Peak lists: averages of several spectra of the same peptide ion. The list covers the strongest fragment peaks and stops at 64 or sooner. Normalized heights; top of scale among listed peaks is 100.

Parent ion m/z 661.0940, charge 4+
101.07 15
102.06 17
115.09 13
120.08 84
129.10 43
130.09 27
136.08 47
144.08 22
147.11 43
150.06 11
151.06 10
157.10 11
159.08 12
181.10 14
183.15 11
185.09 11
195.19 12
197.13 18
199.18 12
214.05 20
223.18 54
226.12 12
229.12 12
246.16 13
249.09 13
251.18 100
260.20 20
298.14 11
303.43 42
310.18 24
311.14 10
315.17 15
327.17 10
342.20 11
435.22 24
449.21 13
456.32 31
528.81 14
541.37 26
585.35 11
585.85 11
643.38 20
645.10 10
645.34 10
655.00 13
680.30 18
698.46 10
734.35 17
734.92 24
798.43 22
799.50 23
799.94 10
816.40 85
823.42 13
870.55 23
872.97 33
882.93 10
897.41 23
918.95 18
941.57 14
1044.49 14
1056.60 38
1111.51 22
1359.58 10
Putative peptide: TM[Oxidation]DTRLYFEGELIDAATNKPVIK [very high]
PTMs: oxidation on M2 | Chemical formula: C117H189N29O38S | Monoisotopic mass: 2640.3469 Da | Cleavages seen: 16 of 22 | Organism: Escherichia coli | Residues whose order the peaks leave open: T1-M2, D3-R5, G10-E11, N18-K19, P20-V21
Annotation:
* 147.11 = y1
* 260.20 = y2
* 456.32 = y4
* 698.46 = y6
* 799.50 = y7
* 870.55 = y8
* 941.57 = y9
* 1056.60 = y10
* 528.81 = y10²⁺
* 585.35 = y11²⁺
* 734.92 = y14²⁺
* 798.43 = y21³⁺
* 249.09 = b2
* 311.14 = b5²⁺
* 734.35 = b6
* 897.41 = b7
* 449.21 = b7²⁺
* 1044.49 = b8
* 1359.58 = b11
* 680.30 = b11²⁺
* 129.10 = y1-H2O
* 130.09 = y1-NH3
* 185.09 = b2-CH4SO
* 645.10 = p-CH4SO⁴⁺
* 197.13 = internal-PV
* 229.12 = internal-ID
* 342.20 = internal-LID
* 102.06 = immonium E
* 120.08 = immonium F
* 136.08 = immonium Y
* 585.85 = y11²⁺ M+1
* 645.34 = p-CH4SO⁴⁺ M+1

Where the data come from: In terms of species, the sample is from Escherichia coli. Precursors were fragmented using HCD.